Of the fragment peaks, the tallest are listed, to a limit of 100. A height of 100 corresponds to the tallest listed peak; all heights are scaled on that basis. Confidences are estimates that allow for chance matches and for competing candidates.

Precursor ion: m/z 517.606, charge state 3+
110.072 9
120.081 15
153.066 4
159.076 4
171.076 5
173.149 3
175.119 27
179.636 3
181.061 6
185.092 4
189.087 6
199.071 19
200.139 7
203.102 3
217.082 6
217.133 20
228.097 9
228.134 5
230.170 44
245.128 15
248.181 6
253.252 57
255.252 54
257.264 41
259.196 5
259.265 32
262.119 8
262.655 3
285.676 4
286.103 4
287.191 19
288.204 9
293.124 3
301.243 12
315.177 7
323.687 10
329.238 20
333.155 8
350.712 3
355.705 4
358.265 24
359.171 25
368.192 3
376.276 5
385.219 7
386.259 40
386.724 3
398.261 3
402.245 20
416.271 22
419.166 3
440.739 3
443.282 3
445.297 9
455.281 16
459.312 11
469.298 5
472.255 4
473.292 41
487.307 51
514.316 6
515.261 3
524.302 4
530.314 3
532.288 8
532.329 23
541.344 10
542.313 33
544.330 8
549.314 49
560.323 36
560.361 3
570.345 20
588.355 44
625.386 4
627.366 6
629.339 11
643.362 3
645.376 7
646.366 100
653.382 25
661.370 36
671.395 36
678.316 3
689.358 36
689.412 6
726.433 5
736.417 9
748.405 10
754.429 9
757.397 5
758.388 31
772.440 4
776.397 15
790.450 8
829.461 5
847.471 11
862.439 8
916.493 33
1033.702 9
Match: (tmt)-GVSSESEPFNLR - 99%
Modifications: a TMT 6/10/11-plex tag on the N-terminus
Molecular formula: C64[13C]4H108N17[15N]O23
Matched intensity: 43%
Bonds covered: 11 of 11
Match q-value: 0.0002
Measured neutral mass: 1549.796 Da
Order not shown by the fragments: none
Annotated peaks:
120.08,imm F
175.12,y1
230.17,cleaved tag
259.20,a1
287.19,b1
288.20,y2
315.18,y5-NH3++
323.69,y5++
358.27,a2
359.17,int(PFN)
385.22,y3-NH3
386.26,b2
402.25,y3
445.30,a3
455.28,b3-H2O
472.26,int(PFNL)
473.29,b3
532.29,y4-NH3
532.33,a4
542.31,b4-H2O
549.31,y4
560.32,b4
629.34,y5-NH3
646.37,y5
748.41,a6
757.40,y6-H2O
758.39,b6-H2O
776.40,b6
862.44,y7

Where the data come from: The sample derives from Lathyrus oleraceus subsp. oleraceus. Digestion enzyme: trypsin. What were the spectra measured on? Q Exactive.